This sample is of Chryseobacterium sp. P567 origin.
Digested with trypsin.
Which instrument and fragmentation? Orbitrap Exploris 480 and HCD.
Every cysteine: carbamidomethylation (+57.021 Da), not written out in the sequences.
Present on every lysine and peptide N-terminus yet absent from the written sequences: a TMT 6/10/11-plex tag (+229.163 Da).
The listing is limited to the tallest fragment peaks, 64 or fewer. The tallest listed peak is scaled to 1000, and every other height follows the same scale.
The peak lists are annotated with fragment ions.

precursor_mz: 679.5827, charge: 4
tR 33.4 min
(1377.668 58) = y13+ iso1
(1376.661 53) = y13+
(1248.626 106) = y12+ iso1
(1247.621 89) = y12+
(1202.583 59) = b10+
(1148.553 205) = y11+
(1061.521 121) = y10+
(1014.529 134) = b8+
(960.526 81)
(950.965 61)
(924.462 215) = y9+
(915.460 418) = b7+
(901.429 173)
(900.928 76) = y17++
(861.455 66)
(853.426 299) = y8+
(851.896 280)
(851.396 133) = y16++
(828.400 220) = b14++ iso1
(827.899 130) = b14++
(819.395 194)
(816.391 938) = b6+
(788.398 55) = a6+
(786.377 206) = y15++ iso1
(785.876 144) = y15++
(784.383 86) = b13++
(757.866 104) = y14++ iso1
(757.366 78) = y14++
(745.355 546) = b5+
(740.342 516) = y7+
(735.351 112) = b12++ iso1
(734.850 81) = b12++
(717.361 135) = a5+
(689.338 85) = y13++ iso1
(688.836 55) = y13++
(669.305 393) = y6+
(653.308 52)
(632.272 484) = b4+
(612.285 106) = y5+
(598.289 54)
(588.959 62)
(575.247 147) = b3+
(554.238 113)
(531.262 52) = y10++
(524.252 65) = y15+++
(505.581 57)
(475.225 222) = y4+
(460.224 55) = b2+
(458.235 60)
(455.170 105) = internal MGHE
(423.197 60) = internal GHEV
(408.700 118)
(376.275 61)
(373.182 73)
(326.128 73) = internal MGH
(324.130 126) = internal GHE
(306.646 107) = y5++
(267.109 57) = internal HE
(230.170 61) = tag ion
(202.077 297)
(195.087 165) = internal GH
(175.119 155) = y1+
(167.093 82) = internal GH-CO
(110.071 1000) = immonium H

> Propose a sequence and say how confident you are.
* DDN(+0.98)GLAVVMGHEVSHALAGHGNER, 0.99